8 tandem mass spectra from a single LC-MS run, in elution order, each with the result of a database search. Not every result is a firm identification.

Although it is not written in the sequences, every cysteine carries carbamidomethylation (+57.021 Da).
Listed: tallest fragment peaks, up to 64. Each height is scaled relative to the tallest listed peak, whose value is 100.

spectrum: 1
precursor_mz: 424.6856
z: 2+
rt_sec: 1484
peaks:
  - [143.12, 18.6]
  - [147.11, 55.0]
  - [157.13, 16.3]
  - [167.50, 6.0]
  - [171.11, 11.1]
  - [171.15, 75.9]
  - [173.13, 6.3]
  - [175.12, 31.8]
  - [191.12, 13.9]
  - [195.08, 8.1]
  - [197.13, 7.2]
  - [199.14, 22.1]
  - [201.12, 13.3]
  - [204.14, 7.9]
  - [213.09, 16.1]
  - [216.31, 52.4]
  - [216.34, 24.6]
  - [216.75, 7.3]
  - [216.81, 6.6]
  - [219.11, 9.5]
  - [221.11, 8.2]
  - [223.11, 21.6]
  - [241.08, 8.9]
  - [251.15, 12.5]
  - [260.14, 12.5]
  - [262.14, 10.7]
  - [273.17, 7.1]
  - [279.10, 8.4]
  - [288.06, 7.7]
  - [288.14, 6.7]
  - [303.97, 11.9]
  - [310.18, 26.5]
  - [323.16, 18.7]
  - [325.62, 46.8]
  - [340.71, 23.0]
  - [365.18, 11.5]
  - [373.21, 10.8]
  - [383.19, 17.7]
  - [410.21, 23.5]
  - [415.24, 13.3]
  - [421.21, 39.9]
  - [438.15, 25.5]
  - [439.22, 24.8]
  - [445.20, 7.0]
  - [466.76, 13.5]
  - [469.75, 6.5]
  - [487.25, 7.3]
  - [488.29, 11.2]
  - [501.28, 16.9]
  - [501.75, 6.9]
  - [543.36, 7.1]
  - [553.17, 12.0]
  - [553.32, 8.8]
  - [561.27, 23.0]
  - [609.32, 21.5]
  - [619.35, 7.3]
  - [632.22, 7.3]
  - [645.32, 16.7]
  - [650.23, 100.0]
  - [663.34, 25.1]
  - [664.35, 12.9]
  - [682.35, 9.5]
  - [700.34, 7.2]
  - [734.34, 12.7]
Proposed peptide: unknown

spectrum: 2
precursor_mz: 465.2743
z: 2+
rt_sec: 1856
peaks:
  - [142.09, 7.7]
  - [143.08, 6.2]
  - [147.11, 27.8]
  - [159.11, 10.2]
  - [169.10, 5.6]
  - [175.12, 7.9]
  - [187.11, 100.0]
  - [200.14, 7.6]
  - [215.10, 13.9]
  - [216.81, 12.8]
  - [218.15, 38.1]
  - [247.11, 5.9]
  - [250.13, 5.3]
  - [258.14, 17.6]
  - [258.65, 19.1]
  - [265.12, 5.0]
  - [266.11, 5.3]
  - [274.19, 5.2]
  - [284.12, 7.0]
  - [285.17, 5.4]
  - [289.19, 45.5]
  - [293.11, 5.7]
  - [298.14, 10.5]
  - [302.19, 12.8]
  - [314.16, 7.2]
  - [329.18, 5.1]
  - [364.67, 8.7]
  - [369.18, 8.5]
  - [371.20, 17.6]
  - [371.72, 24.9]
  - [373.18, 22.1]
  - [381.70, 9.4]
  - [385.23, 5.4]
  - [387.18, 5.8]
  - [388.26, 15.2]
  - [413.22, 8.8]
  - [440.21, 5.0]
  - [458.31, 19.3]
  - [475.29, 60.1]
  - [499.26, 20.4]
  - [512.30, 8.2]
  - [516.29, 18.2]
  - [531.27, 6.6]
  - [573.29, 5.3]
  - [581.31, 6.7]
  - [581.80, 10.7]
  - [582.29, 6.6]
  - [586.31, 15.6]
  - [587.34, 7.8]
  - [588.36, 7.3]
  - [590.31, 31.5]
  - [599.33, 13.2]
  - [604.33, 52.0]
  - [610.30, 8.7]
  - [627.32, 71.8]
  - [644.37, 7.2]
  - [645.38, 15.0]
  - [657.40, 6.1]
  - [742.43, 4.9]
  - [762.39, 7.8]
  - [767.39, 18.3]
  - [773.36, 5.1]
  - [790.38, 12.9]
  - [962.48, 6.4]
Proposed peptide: RQQVSRR
Match probability: 0.70
Other candidates: none found
Labelled peaks: y5 645.38, b5 599.33, b3 413.22, b4 512.30, y1 175.12, b2 285.17, a3 385.23
Likely interfering peptide: DVRQQYESVAAK, 3+, precursor 465.24. Ions: y1 147.11, b2 215.10, y2 218.15, y3 289.19, b3 371.20, y4 388.26, y5 475.29, b4 499.26, y6 604.33, b5 627.32, y7 767.39, b6 790.38

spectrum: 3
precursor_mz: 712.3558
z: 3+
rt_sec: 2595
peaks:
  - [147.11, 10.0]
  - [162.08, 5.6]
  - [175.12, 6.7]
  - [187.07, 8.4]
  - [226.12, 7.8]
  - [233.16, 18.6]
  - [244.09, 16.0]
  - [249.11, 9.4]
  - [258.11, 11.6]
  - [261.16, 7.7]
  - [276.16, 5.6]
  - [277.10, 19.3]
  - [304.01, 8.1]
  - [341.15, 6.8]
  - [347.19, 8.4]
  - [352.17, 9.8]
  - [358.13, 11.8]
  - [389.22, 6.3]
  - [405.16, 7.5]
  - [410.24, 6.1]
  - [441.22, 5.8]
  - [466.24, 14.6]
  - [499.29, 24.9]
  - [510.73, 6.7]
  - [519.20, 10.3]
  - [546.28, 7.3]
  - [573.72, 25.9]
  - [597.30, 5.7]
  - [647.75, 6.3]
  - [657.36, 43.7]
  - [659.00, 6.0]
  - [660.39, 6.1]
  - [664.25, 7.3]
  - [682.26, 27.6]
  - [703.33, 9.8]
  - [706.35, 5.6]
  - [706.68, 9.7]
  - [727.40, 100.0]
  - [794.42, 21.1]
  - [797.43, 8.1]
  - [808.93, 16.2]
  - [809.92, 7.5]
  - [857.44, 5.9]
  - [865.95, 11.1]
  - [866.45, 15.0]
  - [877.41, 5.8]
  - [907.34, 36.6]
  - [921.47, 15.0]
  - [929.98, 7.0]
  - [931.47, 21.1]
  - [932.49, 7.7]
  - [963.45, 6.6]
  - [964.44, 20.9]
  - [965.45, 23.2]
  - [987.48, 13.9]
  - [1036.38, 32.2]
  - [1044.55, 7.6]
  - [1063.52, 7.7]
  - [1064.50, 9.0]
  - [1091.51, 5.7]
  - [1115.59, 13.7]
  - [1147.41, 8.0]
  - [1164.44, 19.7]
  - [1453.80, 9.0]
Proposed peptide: unknown

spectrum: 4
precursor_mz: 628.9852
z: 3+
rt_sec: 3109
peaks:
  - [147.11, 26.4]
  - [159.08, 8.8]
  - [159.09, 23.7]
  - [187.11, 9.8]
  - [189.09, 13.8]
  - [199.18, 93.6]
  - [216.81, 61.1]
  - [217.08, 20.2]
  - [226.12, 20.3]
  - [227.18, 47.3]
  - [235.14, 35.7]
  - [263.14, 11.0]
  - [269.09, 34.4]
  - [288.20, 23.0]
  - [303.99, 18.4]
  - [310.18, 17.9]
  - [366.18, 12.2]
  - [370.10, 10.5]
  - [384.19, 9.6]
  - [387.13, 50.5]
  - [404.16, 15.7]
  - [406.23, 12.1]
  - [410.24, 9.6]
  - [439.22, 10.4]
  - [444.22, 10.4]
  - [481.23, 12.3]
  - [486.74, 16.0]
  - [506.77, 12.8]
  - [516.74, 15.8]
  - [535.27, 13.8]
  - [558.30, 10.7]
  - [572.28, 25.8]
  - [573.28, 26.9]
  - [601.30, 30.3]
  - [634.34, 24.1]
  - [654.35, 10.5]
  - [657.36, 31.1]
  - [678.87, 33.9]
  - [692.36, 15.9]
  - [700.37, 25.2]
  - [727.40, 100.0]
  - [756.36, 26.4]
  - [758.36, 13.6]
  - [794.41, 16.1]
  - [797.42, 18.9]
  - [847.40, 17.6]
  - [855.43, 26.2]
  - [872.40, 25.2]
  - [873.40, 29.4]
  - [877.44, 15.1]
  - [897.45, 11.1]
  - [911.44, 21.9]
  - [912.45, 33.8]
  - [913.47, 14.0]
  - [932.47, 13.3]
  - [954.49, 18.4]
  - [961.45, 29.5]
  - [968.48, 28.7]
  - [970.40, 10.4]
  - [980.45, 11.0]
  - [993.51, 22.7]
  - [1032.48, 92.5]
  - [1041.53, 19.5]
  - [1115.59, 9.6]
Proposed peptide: unidentified
Some peaks fit a peptide that may have been co-isolated: TRADQWNVNYVETSAK, 3+, precursor 627.97. Ions: y1 147.11, y4 406.23, b4 444.22, y5 535.27, b5 572.28, y6 634.34, b7 872.40, y8 911.44

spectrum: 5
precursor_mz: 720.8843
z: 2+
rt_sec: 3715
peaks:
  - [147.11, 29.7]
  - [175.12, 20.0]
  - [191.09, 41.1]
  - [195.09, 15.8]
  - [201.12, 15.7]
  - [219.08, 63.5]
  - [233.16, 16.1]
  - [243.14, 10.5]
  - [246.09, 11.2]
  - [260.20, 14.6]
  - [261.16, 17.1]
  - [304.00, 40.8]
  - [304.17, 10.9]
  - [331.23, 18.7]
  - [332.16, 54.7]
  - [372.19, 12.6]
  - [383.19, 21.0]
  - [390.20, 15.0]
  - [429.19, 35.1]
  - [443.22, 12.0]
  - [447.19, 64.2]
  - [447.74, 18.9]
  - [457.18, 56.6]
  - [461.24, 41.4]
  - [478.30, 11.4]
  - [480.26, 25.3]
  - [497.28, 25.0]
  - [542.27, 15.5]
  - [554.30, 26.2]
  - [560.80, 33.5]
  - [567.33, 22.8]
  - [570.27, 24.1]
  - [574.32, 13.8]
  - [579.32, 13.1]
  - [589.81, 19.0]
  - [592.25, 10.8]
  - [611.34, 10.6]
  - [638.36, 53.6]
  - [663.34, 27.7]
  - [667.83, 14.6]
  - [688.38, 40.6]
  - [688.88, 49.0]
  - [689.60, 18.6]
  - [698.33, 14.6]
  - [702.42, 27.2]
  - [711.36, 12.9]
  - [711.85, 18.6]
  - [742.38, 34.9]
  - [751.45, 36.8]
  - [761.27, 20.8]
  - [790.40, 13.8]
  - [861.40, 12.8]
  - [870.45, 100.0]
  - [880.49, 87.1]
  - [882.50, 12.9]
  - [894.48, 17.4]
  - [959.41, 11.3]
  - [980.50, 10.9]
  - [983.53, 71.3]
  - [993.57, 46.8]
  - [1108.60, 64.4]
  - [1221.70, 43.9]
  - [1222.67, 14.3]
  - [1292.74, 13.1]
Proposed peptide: none found

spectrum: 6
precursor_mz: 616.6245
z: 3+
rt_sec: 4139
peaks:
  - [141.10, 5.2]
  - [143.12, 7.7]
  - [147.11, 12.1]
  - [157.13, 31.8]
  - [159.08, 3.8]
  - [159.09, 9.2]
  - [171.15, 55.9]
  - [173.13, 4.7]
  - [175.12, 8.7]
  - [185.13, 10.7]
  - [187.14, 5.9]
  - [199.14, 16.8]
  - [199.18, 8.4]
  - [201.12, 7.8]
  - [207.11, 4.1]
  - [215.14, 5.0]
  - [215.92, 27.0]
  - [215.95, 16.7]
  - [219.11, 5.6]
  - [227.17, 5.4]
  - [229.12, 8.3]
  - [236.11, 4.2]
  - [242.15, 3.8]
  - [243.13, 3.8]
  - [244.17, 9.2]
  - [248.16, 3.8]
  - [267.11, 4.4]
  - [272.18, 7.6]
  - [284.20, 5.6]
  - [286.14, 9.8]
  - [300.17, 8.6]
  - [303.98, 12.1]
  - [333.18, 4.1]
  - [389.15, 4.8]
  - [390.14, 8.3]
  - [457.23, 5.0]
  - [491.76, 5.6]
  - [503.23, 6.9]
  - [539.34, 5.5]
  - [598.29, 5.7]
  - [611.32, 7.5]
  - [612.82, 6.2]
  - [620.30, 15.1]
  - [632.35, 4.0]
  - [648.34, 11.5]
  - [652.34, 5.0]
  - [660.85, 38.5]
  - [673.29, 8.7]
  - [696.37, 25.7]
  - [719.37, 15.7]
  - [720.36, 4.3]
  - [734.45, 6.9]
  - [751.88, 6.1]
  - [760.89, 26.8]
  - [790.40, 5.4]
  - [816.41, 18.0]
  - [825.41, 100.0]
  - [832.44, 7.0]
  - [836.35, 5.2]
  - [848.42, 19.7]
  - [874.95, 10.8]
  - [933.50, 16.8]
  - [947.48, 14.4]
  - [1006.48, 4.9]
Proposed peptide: none found

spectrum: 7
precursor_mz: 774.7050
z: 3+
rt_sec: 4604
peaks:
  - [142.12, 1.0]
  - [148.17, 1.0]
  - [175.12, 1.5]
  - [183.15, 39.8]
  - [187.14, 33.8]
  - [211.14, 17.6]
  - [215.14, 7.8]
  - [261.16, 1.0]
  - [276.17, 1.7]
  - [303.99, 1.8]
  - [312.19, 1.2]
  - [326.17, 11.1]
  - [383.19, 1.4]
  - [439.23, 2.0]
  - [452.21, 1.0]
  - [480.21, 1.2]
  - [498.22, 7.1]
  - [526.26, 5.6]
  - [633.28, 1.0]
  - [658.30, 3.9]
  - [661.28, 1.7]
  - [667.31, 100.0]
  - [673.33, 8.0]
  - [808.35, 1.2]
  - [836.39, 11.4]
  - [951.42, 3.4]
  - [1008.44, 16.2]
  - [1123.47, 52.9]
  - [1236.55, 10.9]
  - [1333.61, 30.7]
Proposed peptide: unidentified
Some peaks fit a peptide that may have been co-isolated: TIPIDGDYFSYTR, 2+, precursor 774.37. Ions: y1 175.12, b2 215.14, y2 276.17, b3 312.19, y3 439.23, y4 526.26, y5 673.33, y6 836.39, y7 951.42, y8 1008.44, y9 1123.47, y10 1236.55, y11 1333.61

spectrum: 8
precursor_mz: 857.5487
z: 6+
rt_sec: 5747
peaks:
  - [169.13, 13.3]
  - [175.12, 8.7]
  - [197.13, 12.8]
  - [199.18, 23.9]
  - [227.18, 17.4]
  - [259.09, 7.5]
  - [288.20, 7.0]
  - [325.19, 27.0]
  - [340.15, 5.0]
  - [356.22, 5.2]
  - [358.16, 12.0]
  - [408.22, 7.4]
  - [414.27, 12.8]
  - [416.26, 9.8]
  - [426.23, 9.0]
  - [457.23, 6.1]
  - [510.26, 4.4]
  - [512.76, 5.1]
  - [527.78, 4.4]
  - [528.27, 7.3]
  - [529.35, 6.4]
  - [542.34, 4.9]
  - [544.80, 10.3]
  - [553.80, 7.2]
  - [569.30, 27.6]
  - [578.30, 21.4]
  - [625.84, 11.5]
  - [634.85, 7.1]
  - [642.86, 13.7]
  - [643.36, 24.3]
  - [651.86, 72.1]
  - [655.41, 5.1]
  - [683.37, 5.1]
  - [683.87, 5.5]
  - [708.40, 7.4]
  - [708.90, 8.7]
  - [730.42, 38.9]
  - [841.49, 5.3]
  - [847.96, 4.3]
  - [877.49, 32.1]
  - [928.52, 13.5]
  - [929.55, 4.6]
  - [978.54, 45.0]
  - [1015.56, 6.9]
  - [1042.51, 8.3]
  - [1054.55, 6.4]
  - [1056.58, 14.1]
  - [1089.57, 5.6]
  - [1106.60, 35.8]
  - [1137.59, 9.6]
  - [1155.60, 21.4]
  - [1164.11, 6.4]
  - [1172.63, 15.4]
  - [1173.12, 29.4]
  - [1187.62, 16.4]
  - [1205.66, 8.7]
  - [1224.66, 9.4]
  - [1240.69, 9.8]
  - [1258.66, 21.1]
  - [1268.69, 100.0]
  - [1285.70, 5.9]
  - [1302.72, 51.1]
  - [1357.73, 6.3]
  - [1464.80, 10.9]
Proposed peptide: no peptide assigned

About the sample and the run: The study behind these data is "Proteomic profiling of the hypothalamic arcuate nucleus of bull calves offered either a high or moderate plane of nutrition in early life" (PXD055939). Species sampled: Bos taurus. Sample conditions: material: hypothalamic arcuate nucleus. Enzymatic digestion was performed using trypsin. Tandem mass spectra were obtained on Q Exactive HF by means of HCD fragmentation.